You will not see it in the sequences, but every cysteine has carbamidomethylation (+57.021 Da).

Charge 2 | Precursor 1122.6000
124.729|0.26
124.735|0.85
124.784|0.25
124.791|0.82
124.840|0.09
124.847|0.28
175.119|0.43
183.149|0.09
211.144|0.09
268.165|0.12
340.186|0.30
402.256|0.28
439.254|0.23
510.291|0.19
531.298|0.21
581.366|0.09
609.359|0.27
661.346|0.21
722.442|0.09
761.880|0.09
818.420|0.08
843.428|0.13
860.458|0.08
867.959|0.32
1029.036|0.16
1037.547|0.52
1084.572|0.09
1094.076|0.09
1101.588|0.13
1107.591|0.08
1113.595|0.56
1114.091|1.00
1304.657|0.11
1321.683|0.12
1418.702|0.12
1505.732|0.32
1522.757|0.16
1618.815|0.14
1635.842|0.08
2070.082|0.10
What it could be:
1. GLPLEVISNGYQISLEEARR, 99%
Chemical formula: C98H162N28O32
Calculated mass: 2243.1910 Da
Mass error: -2.5 ppm
Backbone bonds with an ion: 11 of 19
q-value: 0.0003
Measured neutral mass: 2243.185 Da
Matched peaks: y1 at 175.12; internal LP-28 at 183.15; internal LP at 211.14; b3 at 268.17; internal PLE at 340.19; y3 at 402.26; internal PLEV at 439.25; b5 at 510.29; y4 at 531.30; a6 at 581.37; b6 at 609.36; y11^2 at 661.35; b7 at 722.44; y13^2 at 761.88; y14^2 at 818.42; y7-17 at 843.43; y7 at 860.46; y15^2 at 867.96; y18-17^2 at 1029.04; y18^2 at 1037.55; y9-17 at 1084.57; y9 at 1101.59; precursor-18^2 at 1113.60; precursor-17^2 at 1114.09; y11-17 at 1304.66; y11 at 1321.68; y12-17 at 1418.70; y13-17 at 1505.73; y13 at 1522.76; y14-17 at 1618.82; y14 at 1635.84; b19 at 2070.08

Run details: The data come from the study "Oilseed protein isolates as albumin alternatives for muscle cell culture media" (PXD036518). Recorded for this sample: organism: Brassica napus; material: rapeseed protein isolate; extract: alkaline extraction, acid precipitation, soluble at pH 7.2, ultrafiltration 3 kDa. The protein sample was treated with trypsin for digestion. Instrument: Orbitrap Exploris 480, HCD.